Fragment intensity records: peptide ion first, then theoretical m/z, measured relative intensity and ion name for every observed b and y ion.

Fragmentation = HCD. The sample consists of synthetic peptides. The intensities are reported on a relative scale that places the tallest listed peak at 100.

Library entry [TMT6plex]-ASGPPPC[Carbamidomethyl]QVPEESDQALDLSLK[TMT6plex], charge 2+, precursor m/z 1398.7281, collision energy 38
301.207; 32 "b1" | 376.276; 75 "y1"
388.239; 39 "b2" | 445.261; 100 "b3"
489.360; 32 "y2" | 542.314; 61 "b4"
576.392; 45 "y3" | 639.366; 6 "b5"
689.476; 75 "y4" | 804.503; 22 "y5"
896.450; 13 "b7" | 917.587; 11 "y6"
988.624; 9 "y7" | 1024.508; 46 "b8"
1116.683; 8 "y8" | 1123.577; 25 "b9"
1128.075; 2 "y18^2" | 1231.710; 3 "y9"
1318.742; 5 "y10" | 1673.880; 9 "y13"

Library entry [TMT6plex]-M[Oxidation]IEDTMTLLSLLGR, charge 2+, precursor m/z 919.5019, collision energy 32
175.119; 23 "y1" | 232.140; 11 "y2"
345.224; 8 "y3" | 377.206; 42 "b1"
458.309; 6 "y4" | 490.290; 15 "b2"
545.341; 18 "y5" | 619.332; 11 "b3"
658.425; 13 "y6" | 734.359; 33 "b4"
771.509; 9 "y7" | 835.407; 8 "b5"
872.556; 16 "y8" | 966.447; 8 "b6"
1003.597; 15 "y9" | 1067.495; 13 "b7"
1104.645; 100 "y10" | 1180.579; 11 "b8"
1219.672; 35 "y11" | 1293.663; 9 "b9"
1348.714; 53 "y12" | 1380.695; 6 "b10"
1461.798; 54 "y13"

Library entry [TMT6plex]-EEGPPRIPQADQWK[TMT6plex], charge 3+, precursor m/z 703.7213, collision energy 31
376.276; 29 "y1" | 448.245; 14 "b6^2"
488.255; 29 "b2" | 690.414; 43 "y3"
710.375; 100 "b11^2" | 811.454; 29 "y12^2"
875.976; 14 "y13^2" | 876.478; 29 "y5"
1101.589; 14 "y7"

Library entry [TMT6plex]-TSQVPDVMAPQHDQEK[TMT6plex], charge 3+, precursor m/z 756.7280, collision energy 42
331.218; 14 "b1" | 376.276; 37 "y1"
418.250; 18 "b2" | 443.235; 21 "y5^2"
505.318; 21 "y2" | 546.308; 100 "b3"
555.791; 6 "y7^2" | 591.309; 2 "y8^2"
633.377; 35 "y3" | 645.377; 86 "b4"
748.404; 32 "y4" | 857.457; 60 "b6"
885.463; 13 "y5" | 956.525; 17 "b7"
1013.521; 2 "y6" | 1087.566; 6 "b8"
1110.574; 7 "y7" | 1158.603; 3 "b9"
1181.611; 1 "y8"

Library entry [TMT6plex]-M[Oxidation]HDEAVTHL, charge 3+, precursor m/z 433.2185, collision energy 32
132.102; 11 "y1" | 257.636; 25 "b2^2"
269.161; 53 "y2" | 315.149; 58 "b3^2"
370.208; 33 "y3" | 377.206; 13 "b1"
379.671; 55 "b4^2" | 415.189; 100 "b5^2"
461.225; 5 "y8^2" | 464.723; 16 "b6^2"
469.277; 15 "y4" | 514.265; 14 "b2"
515.247; 10 "b7^2" | 540.314; 26 "y5"
629.291; 5 "b3" | 669.357; 11 "y6"
758.334; 4 "b4" | 784.384; 8 "y7"
829.371; 10 "b5" | 921.442; 2 "y8"
928.440; 4 "b6"

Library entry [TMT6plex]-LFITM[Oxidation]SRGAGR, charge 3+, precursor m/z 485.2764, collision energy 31
175.119; 53 "y1" | 232.140; 6 "y2"
258.654; 19 "y5^2" | 302.170; 32 "y6^2"
303.178; 8 "y3" | 343.254; 45 "b1"
360.199; 66 "y4" | 375.687; 3 "y7^2"
426.211; 3 "y8^2" | 482.753; 8 "y9^2"
490.323; 100 "b2" | 547.815; 13 "b7^2"
556.287; 27 "y10^2" | 603.407; 76 "b3"
611.844; 6 "b9^2" | 640.355; 27 "b10^2"
704.454; 31 "b4" | 851.490; 3 "b5"
938.522; 2 "b6"

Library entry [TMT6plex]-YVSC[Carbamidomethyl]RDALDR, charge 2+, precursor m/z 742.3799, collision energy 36
175.119; 100 "y1" | 290.146; 3 "y2"
393.234; 13 "b1" | 474.267; 36 "y4"
492.302; 9 "b2" | 505.750; 7 "b6^2"
541.269; 2 "b7^2" | 589.294; 8 "y5"
597.811; 3 "b8^2" | 655.324; 74 "b9^2"
739.365; 3 "b4" | 895.466; 6 "b5"
1010.493; 25 "b6" | 1309.641; 63 "b9"

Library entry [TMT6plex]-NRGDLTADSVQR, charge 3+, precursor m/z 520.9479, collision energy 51
175.119; 84 "y1" | 250.661; 14 "b2^2"
279.172; 6 "b3^2" | 303.178; 12 "y2"
336.685; 100 "b4^2" | 344.213; 22 "b1"
393.227; 8 "b5^2" | 402.246; 6 "y3"
443.751; 16 "b6^2" | 479.269; 9 "b7^2"
489.278; 67 "y4" | 500.314; 4 "b2"
536.783; 56 "b8^2" | 557.336; 3 "b3"
580.299; 4 "b9^2" | 604.305; 16 "y5"
672.363; 16 "b4" | 675.342; 15 "y6"
776.390; 9 "y7" | 785.447; 3 "b5"
886.494; 2 "b6" | 889.474; 5 "y8"
957.531; 2 "b7" | 1061.522; 2 "y10"
1072.558; 12 "b8"

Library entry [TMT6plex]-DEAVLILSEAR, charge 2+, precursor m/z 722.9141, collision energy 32
175.119; 46 "y1" | 246.156; 100 "y2"
345.197; 35 "b1" | 375.199; 4 "y3"
462.231; 8 "y4" | 474.240; 34 "b2"
545.277; 31 "b3" | 575.315; 12 "y5"
644.345; 55 "b4" | 688.399; 14 "y6"
757.429; 80 "b5" | 801.483; 22 "y7"
870.513; 53 "b6" | 900.551; 11 "y8"
971.588; 23 "y9" | 983.597; 20 "b7"
1070.630; 7 "b8" | 1100.631; 21 "y10"
1199.672; 10 "b9" | 1270.709; 8 "b10"

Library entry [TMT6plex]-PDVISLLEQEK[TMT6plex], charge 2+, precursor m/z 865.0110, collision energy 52
327.223; 1 "b1" | 376.276; 8 "y1"
442.250; 100 "b2" | 505.318; 3 "y2"
541.318; 19 "b3" | 633.377; 1 "y3"
654.402; 7 "b4" | 741.434; 7 "b5"
854.518; 1 "b6"

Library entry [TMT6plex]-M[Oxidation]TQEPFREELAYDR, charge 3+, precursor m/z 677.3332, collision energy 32
175.119; 98 "y1" | 290.146; 4 "y2"
453.209; 6 "y3" | 524.246; 11 "y4"
606.312; 5 "b3" | 637.330; 19 "y5"
648.323; 100 "y10^2" | 697.335; 8 "b9^2"
712.844; 4 "y11^2" | 735.354; 20 "b4"
753.877; 5 "b10^2" | 776.873; 64 "y12^2"
789.395; 17 "b11^2" | 827.397; 20 "y13^2"
870.927; 4 "b12^2" | 895.416; 18 "y7"
928.440; 27 "b13^2" | 1198.585; 5 "y9"

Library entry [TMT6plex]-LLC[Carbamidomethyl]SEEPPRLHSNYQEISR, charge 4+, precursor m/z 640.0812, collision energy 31
175.119; 8 "y1" | 262.151; 8 "y2"
343.254; 11 "b1" | 375.235; 14 "y3"
398.203; 3 "y6^2" | 456.338; 26 "b2"
504.278; 32 "y4" | 521.283; 8 "b11^3"
532.946; 26 "y13^3" | 550.294; 6 "b12^3"
588.308; 17 "b13^3" | 616.369; 26 "b3"
632.336; 34 "y5" | 642.663; 11 "b14^3"
656.350; 5 "b9^2" | 701.863; 2 "y11^2"
703.401; 23 "b4" | 712.892; 11 "b10^2"
728.363; 5 "b16^3" | 750.389; 20 "y12^2"
781.422; 26 "b11^2" | 795.400; 20 "y6"
798.916; 100 "y13^2" | 824.938; 6 "b12^2"
832.444; 35 "b5" | 863.437; 25 "y14^2"
881.959; 15 "b13^2" | 909.442; 9 "y7"
927.958; 11 "y15^2" | 961.486; 29 "b6"
963.491; 12 "b14^2" | 971.474; 12 "y16^2"
996.474; 8 "y8" | 1051.490; 2 "y17^2"